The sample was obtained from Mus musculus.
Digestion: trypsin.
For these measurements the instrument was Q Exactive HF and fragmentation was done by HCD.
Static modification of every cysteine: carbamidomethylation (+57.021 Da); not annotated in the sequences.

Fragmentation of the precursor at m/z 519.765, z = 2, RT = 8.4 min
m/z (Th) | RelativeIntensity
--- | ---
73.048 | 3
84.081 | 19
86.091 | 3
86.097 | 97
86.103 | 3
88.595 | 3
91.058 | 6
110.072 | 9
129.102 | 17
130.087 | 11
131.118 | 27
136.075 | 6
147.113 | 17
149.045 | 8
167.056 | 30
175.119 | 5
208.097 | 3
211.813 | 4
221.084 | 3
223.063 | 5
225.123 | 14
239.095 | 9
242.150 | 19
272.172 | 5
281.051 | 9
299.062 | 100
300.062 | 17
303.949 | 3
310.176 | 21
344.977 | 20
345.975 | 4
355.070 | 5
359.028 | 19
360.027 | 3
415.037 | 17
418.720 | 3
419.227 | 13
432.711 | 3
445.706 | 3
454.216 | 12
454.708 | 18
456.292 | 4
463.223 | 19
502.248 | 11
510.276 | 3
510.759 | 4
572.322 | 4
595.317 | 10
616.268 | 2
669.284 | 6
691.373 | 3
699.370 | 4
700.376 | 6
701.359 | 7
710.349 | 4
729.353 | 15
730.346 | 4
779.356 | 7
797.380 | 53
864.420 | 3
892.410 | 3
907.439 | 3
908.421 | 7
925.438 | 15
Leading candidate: IQSDREYK
Match confidence: 0.50
Not ruled out: LQSDREYK, 0.50
The sequence fits with Ile and with Leu.
Measured neutral mass: 1037.515 Da
Fragment annotation (best match): 86.097 = L/I immonium | 797.380 = y6 | 310.176 = y2 | 463.223 = y7++ | 84.081 = K-NH3 immonium | 242.150 = b2 | 454.708 = y7-NH3++ | 147.113 = y1 | 129.102 = y1-H2O | 729.353 = b6 | 925.438 = y7 | 225.123 = b2-NH3 | 454.216 = y7-H2O++ | 130.087 = y1-NH3 | 595.317 = y4 | 701.359 = a6 | 136.075 = Y immonium | 710.349 = y5 | 510.759 = parent-H2O++ | 864.420 = a7 | 892.410 = b7